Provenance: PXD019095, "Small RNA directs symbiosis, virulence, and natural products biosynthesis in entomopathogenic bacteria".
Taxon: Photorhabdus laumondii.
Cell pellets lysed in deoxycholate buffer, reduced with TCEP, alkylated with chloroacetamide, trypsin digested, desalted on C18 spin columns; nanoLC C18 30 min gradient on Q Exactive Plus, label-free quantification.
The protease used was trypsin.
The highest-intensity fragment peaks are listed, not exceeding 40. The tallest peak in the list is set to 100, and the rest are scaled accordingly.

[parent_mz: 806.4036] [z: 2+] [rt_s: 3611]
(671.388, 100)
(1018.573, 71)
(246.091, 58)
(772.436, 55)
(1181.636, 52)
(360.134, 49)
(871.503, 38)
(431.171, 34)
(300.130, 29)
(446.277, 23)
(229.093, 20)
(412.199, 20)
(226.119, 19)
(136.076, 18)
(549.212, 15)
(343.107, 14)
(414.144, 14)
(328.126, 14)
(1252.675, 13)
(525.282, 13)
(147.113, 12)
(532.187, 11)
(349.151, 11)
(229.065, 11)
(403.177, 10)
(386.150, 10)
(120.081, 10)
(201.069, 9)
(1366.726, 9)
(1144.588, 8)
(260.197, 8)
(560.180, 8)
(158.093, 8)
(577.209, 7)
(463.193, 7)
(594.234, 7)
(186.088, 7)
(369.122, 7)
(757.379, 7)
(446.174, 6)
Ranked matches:
1. MNNAYFVTPQWLK (confidence 99%)
Elemental formula: C76H110N18O19S | Precursor mass error: +0.7 ppm | Intensity explained: 89% | Cleavages seen: 10 of 12 | Neutral mass: 1610.793 Da | Residues whose order the peaks leave open: M1-N2, P9-Q10
Interpreted peaks: 147.113 y1; 260.197 y2; 446.277 y3; 671.388 y5; 772.436 y6; 871.503 y7; 1018.573 y8; 1181.636 y9; 1252.675 y10; 1366.726 y11; 246.091 b2; 360.134 b3; 431.171 b4; 594.234 b5; 229.065 b2-17; 343.107 b3-17; 414.144 b4-17; 577.209 b5-17; 403.177 a4; 158.093 int. NA-28; 186.088 int. NA; 226.119 int. PQ; 229.093 int. NN; 300.130 int. NNA; 349.151 int. NAY; 412.199 int. PQW; 463.193 int. NNAY; 525.282 int. PQWL; 120.081 F immonium; 136.076 Y immonium